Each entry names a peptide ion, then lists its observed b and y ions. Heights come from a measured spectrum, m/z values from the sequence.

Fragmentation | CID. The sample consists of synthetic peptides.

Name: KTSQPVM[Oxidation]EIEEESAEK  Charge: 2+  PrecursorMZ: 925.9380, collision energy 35
276.155 2 y2
317.182 2 b3
347.193 5 y3
434.225 22 y4
445.241 10 b4
459.223 1 b8++
532.243 1 y9++
542.293 2 b5
563.267 14 y5
580.287 1 b10++
641.362 14 b6
644.808 1 b11++
655.295 2 y11++
692.310 21 y6
703.821 32 y12++
709.329 3 b12++
752.845 5 b13++
767.851 5 y13++
788.364 8 b14++
788.397 8 b7
811.367 5 y14++
821.352 31 y7
852.885 18 b15++
861.891 27 y15++
917.440 87 b8
934.436 14 y8
1030.524 14 b9
1063.479 19 y9
1159.566 16 b10
1210.514 20 y10
1288.609 14 b11
1309.583 5 y11
1406.635 100 y12
1417.651 13 b12
1504.684 5 b13
1534.694 4 y13
1575.721 8 b14
1621.726 14 y14
1704.763 14 b15
1722.774 6 y15

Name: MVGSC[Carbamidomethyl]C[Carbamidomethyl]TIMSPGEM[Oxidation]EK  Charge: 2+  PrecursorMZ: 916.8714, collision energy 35
276.155 1 y2
288.138 1 b3
375.170 1 b4
423.191 4 y3
519.236 1 y9++
535.200 2 b5
552.233 2 y4
609.255 4 y5
695.231 2 b6
706.308 92 y6
729.790 7 y12++
773.306 3 y13++
793.340 100 y7
796.279 4 b7
801.817 14 y14++
851.351 5 y15++
909.363 2 b8
924.380 25 y8
1037.464 15 y9
1040.403 25 b9
1127.435 19 b10
1138.512 12 y10
1224.488 1 b11
1281.509 1 b12
1298.542 10 y11
1410.552 3 b13
1458.573 6 y12
1545.605 1 y13
1557.587 1 b14
1602.627 4 y14
1686.630 2 b15
1701.695 1 y15

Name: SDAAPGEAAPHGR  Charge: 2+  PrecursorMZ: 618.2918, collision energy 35
175.119 1 y1
203.066 4 b2
232.140 2 y2
274.103 15 b3
304.667 1 y6++
345.140 13 b4
369.188 2 y7++
369.199 2 y3
442.193 1 b5
446.225 100 y9++
466.252 38 y4
481.744 17 y10++
499.215 1 b6
502.725 1 b11++
517.262 15 y11++
537.289 11 y5
574.776 2 y12++
608.326 14 y6
628.257 2 b7
699.294 4 b8
737.369 2 y7
770.332 18 b9
794.390 6 y8
867.384 1 b10
891.443 81 y9
962.480 2 y10
1004.443 3 b11
1033.517 1 y11
1061.465 2 b12

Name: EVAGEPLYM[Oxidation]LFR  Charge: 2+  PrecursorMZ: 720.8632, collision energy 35
229.118 1 b2
300.155 1 b3
322.187 3 y2
357.177 1 b4
429.731 1 y6++
435.271 3 y3
478.257 17 y7++
486.219 13 b5
542.778 1 y8++
571.289 1 y9++
582.307 7 y4
583.272 2 b6
606.808 17 y10++
656.342 1 y11++
696.356 2 b7
745.370 9 y5
858.454 2 y6
859.420 3 b8
955.507 100 y7
1006.455 1 b9
1084.550 3 y8
1119.539 1 b10
1141.571 7 y9
1212.608 6 y10
1266.608 1 b11

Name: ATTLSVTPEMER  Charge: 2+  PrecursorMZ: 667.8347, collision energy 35
274.140 1 b3
304.162 2 y2
381.676 1 y6++
387.224 7 b4
431.210 1 y7++
435.202 3 y3
474.256 8 b5
531.268 2 y9++
564.245 2 y4
573.324 45 b6
581.792 13 y10++
632.316 2 y11++
661.297 53 y5
674.372 1 b7
762.345 100 y6
771.425 1 b8
861.413 29 y7
900.467 1 b9
948.445 45 y8
1031.508 1 b10
1061.530 5 y9
1160.550 2 b11
1162.577 2 y10
1263.625 1 y11

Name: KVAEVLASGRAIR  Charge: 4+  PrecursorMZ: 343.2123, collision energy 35
150.108 1 b3++
172.452 1 y4+++
175.119 2 y1
180.124 1 y3++
191.459 1 y5+++
214.629 1 b4++
220.470 1 y6+++
228.171 1 b2
244.149 9 y7+++
258.174 1 y4++
264.163 3 b5++
281.843 36 y8+++
286.685 5 y5++
288.203 1 y2
299.208 1 b3
314.866 6 y9+++
320.705 26 b6++
330.201 25 y6++
356.224 9 b7++
359.240 1 y3
361.549 1 b11+++
365.720 100 y7++
399.740 2 b8++
414.582 3 y12+++
422.262 51 y8++
428.250 19 b4
471.796 3 y9++
506.301 1 b10++
515.341 1 y4
527.319 35 b5
536.317 1 y10++
541.819 1 b11++
572.363 1 y5
598.362 1 b12++
621.370 1 y12++
640.403 3 b6
711.440 1 b7

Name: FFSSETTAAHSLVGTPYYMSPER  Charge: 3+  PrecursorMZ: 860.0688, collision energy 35
295.144 5 b2
304.162 1 y2
382.176 3 b3
401.214 9 y3
469.208 2 b4
473.210 2 y7++
488.246 25 y4
521.737 64 y8++
540.243 3 b10++
572.261 8 y9++
583.759 3 b11++
598.251 4 b5
600.771 11 y10++
619.287 21 y5
640.301 15 b12++
650.306 7 y11++
689.836 30 b13++
699.298 6 b6
706.848 3 y12++
718.346 8 b14++
750.364 18 y13++
768.870 62 b15++
782.350 28 y6
800.346 5 b7
817.396 7 b16++
818.893 9 y14++
871.383 1 b8
889.930 9 y16++
898.928 3 b17++
940.454 5 y17++
942.420 2 b9
945.413 15 y7
980.460 4 b18++
990.978 7 y18++
1042.466 100 y8
1045.980 13 b19++
1079.479 4 b10
1099.015 4 y20++
1143.514 18 y9
1200.535 31 y10
1202.544 5 b22++
1216.065 2 y22++
1279.595 15 b12
1299.604 7 y11
1378.664 23 b13
1412.688 1 y12
1435.685 4 b14
1499.720 1 y13
1536.733 15 b15
1707.816 1 y15